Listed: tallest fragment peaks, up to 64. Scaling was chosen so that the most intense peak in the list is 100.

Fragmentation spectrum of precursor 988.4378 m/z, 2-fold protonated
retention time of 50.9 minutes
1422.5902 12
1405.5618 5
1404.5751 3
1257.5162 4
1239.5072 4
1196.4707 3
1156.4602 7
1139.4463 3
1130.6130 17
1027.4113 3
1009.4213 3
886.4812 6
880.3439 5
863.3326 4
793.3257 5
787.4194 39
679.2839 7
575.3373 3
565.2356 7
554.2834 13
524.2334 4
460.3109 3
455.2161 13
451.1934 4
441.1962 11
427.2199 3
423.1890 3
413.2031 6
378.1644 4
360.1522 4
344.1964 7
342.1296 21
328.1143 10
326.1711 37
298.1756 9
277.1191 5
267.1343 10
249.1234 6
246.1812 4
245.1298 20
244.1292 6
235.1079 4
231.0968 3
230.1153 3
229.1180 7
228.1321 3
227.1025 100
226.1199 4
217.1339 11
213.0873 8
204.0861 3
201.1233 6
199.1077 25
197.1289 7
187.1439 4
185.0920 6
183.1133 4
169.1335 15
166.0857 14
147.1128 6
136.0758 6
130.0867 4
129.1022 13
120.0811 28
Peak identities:
  120.08 imm F
  166.09 y1
  201.12 a2
  229.12 b2
  249.12 y2-H2O
  267.13 y2
  298.18 a3
  326.17 b3
  342.13 internal-DPE
  378.16 y3-H2O
  413.20 internal-VPES
  427.22 a4
  441.20 internal-DPEV
  451.19 internal-PESH
  455.22 b4
  554.28 b5
  565.24 internal-PESHN
  679.28 internal-PESHNN
  1404.58 y13-H2O
  1405.56 y13-NH3
  1422.59 y13
Proposed peptide: LDPEVPESHNNGGSFETF [high, 90%]
PTMs: none
Elemental formula: C86H122N22O32
Theoretical neutral mass: 1974.8595 Da
Share of listed intensity explained: 36%
Measured neutral mass: 1974.861 Da
Specificity: one end was not made by the enzyme
Order taken from the database: L1-D2, P6-E16

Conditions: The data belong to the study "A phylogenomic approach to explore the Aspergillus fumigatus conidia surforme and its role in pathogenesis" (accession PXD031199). Recorded for this sample: material: conidial surface peptides (trypsin shaving); medium: potato dextrose agar. The protease used was trypsin. MS used: Q Exactive HF.